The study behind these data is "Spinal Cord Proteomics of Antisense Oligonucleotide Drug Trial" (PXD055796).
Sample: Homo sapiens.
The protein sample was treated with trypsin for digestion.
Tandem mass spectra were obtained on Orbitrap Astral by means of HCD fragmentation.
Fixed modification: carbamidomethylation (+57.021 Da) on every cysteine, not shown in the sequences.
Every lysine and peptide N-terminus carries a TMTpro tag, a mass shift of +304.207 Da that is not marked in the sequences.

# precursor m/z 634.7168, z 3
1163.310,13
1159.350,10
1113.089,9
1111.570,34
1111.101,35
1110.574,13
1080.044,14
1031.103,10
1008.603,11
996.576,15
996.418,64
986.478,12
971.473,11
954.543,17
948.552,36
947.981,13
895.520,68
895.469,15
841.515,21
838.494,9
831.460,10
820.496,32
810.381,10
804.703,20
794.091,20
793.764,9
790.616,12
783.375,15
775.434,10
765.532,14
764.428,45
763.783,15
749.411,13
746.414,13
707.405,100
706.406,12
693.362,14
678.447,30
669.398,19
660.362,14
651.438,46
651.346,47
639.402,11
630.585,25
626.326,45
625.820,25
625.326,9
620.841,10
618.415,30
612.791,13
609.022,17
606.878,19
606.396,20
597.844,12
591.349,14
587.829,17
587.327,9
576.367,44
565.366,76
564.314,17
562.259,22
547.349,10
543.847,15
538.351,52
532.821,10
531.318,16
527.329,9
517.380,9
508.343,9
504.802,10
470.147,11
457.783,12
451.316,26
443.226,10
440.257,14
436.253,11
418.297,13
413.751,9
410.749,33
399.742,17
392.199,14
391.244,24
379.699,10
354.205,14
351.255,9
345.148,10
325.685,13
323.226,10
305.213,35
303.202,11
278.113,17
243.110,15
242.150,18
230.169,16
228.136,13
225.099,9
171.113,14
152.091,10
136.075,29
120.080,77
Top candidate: SLAMLQLYINK
How sure: 99%
Bonds covered: 8 of 10
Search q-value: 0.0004
Order taken from the database: S1-A3
Assignments: {"imm. Y": 136.08, "tag ion": 305.21, "y_1": 451.32, "y_2-H2O": 547.35, "y_2": 565.37, "b_3": 576.37, "y_3": 678.45, "b_4": 707.41, "b_5": 820.50, "y_4": 841.52, "b_6": 948.55}